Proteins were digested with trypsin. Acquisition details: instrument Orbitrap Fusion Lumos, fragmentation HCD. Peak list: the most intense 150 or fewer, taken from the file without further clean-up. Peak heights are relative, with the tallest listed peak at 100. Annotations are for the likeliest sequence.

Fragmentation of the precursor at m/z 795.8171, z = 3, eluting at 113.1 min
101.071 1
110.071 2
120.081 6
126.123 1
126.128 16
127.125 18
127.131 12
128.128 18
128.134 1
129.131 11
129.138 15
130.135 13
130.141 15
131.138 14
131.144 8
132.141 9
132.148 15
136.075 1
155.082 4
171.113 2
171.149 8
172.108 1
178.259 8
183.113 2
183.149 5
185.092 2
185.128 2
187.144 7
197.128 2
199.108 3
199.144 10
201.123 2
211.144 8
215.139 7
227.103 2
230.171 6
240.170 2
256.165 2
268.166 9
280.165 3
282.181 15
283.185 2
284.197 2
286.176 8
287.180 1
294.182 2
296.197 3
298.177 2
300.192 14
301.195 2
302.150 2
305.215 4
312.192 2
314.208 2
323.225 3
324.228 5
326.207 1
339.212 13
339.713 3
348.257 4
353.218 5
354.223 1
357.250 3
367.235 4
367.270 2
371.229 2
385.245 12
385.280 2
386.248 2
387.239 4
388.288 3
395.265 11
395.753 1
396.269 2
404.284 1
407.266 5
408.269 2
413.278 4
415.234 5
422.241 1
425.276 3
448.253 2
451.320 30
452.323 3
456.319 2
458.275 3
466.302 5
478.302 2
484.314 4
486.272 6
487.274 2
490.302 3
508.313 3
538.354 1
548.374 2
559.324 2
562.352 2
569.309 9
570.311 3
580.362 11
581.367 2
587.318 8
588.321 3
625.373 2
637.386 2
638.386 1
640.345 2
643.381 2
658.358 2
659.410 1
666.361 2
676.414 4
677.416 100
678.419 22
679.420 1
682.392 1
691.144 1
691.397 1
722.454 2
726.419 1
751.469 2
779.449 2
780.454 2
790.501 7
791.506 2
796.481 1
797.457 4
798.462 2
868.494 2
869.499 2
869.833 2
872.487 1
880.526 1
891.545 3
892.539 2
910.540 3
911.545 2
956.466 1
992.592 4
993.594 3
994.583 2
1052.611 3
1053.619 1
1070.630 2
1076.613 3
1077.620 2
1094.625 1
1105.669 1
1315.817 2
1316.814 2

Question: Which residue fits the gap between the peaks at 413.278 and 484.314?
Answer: The difference is 71.036, which corresponds to alanine (A), residue mass 71.037.

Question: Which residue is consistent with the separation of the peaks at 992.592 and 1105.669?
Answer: Difference 113.077, in line with leucine or isoleucine (L/I) (residue mass 113.084).

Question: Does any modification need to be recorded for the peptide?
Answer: Yes, the peptide is modified: a TMTpro tag on K20.

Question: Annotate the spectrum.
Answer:
y3: 677.416
y1: 451.320
y3 13C: 678.419
reporter ion: 128.128
reporter ion: 127.125
reporter ion: 126.128
reporter ion: 132.148
reporter ion: 130.141
b3-18: 282.181
reporter ion: 129.138
reporter ion: 131.138
b3: 300.192
reporter ion: 130.135
y3^2: 339.212
int(VTIA): 385.245
reporter ion: 127.131
reporter ion: 129.131
y2: 580.362
b4-18: 395.265
b2: 199.144
int(PGL): 268.166
reporter ion: 132.141
int(PL): 211.144
a2: 171.149
int(TIA): 286.176
reporter ion: 131.144
int(PGLFAT): 587.318
int(TI-28): 187.144
int(TI): 215.139
y4: 790.501
Imm-F: 120.081
int(PGLFA): 486.272
int(PL-28): 183.149
b5-18: 466.302
int(PGLF): 415.234
int(PLL): 324.228
intact tag: 305.215
b4: 413.278
b5: 484.314
int(PG): 155.082
y6: 992.592
y4-17^2: 387.239
y6 13C: 993.594
int(VTI-18): 296.197
y5: 891.545
y1 13C: 452.323
y3^2 13C: 339.713
int(TPLL): 425.276
int(PGLFAT) 13C: 588.321
b11-18: 1052.611
int(TP): 199.108
b3 13C: 301.195
a4: 385.280
y2 13C: 581.367
b4-18 13C: 396.269
int(VT): 201.123
a5: 456.319
int(PE): 227.103
int(PGLFA) 13C: 487.274
int(TI-18): 197.128
int(VTIA) 13C: 386.248
int(VT-18): 183.113
y9: 1315.817
int(TPL-18): 294.182
int(TPL): 312.192
y9 13C: 1316.814
int(GL): 171.113
b3-18 13C: 283.185
int(IA): 185.128
y2-18: 562.352
int(VTI): 314.208
b11: 1070.630
b8: 751.469
y4 13C: 791.506
b9-18: 880.526
y3 13C2: 679.420
int(TIA) 13C: 287.180
reporter ion: 128.134
y3-18: 659.410
y4^2: 395.753
reporter ion: 126.123
y7: 1105.669
b11-18 13C: 1053.619

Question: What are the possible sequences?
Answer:
- VVTIAPGLFATPLLTTLPEK[TMTpro] | 99%

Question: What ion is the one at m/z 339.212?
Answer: That peak, m/z 339.212, is y3^2: the last 3 residues (PEK), charge 2+.

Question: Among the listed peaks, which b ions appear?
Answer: b2, b3, b4, b5, b8 and b11.

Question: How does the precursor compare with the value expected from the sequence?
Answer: The error is +1.7 ppm, given a calculated m/z of 795.8158.

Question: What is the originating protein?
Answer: 3-hydroxyacyl-CoA dehydrogenase type-2 (Hsd17b10, O08756), residues 193 to 212.